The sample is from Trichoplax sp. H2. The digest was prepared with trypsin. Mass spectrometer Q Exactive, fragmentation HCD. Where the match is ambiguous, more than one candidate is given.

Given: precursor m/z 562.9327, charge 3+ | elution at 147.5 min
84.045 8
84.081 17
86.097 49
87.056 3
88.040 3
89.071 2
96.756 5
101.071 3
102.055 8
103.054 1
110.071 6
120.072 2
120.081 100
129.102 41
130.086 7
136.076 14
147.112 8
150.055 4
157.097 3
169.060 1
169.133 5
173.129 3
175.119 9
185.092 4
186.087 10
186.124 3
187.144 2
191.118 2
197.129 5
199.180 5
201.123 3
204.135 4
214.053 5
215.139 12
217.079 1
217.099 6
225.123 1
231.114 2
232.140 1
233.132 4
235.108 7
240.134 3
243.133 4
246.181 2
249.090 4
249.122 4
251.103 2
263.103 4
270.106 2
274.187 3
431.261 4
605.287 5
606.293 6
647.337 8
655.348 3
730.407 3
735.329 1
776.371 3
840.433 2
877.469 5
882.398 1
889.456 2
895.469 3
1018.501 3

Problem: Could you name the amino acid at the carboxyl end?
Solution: Lysine, K.

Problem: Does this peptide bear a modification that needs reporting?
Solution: No, nothing to report.

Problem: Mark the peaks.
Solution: 147.112 y1 +K | 246.181 y2 +V | 431.261 y4 +AN | 647.337 y6 +SE | 776.371 y7 +E | 889.456 y8 +L | 1018.501 y9 +E | 263.103 b2 +FD | 129.102 y1-H2O | 130.086 y1-NH3 | 235.108 a2 | 186.087 internal-AN | 215.139 internal-EL-CO | 217.079 internal-ES | 225.123 internal-EL-H2O | 243.133 internal-EL | 84.045 immonium E-H2O | 84.081 immonium K-NH3 | 86.097 immonium L/I | 87.056 immonium N | 88.040 immonium D | 102.055 immonium E | 120.081 immonium F | 136.076 immonium Y

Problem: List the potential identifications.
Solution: FDDYKELESEANVK, probability 99%

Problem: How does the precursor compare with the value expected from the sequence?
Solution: theoretical_mz=562.9334; error=-1.3 ppm.

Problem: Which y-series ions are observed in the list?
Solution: y1, y2, y4, y6, y7, y8 and y9.